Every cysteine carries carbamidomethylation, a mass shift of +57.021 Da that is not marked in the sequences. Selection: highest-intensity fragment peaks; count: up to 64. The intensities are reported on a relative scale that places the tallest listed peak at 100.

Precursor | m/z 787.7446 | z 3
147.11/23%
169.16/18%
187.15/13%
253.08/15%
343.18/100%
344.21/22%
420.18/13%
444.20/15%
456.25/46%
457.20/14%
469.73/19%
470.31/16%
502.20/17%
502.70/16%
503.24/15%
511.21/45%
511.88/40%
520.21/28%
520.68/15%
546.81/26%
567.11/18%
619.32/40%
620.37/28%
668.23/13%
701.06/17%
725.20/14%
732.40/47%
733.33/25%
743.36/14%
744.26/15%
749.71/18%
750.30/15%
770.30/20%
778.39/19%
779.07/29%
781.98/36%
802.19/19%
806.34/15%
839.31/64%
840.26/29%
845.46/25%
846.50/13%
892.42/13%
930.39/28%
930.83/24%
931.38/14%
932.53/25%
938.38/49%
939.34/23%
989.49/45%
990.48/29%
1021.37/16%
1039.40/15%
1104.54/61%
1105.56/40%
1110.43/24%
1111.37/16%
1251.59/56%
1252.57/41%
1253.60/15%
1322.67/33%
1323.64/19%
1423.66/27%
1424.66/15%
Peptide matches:
#1 DHQSVTGNVTAFDGSILYLPVK - 0.99
Modifications: none
Bond coverage: 17 of 21
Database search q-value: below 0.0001
Taxon: Mus musculus
Order not shown by the fragments: D1-H2, Q3-V5, P20-V21
Interpreted peaks: 147.11: y1 | 253.08: b2 | 343.18: y3 | 420.18: b8 2+ | 456.25: y4 | 457.20: y4 isotope | 469.73: b9 2+ | 520.21: b10 2+ | 546.81: b11-H2O 2+ | 567.11: b5 | 619.32: y5 | 668.23: b6 | 725.20: b7 | 732.40: y6 | 733.33: y6 isotope | 749.71: y21 3+ or b15-H2O 2+ | 781.98: precursor-H2O 3+ | 806.34: b16-H2O 2+ | 839.31: b8 | 840.26: b8 isotope | 845.46: y7 | 846.50: y7 isotope | 932.53: y8 | 938.38: b9 | 939.34: b9 isotope | 989.49: y9 | 990.48: y9 isotope | 1021.37: b10-H2O | 1039.40: b10 | 1104.54: y10 | 1105.56: y10 isotope | 1110.43: b11 | 1111.37: b11 isotope | 1251.59: y11 | 1252.57: y11 isotope | 1322.67: y12 | 1323.64: y12 isotope | 1423.66: y13 | 1424.66: y13 isotope

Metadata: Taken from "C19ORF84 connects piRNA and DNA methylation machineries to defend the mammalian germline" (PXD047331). Organism(s): Mus musculus. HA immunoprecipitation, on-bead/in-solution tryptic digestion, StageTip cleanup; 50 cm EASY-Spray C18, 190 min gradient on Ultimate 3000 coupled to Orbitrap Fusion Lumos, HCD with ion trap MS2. The peptides result from digestion with trypsin. Precursors were fragmented using HCD; instrument: Orbitrap Fusion Lumos. Expect fragment mass errors of up to 0.5 m/z.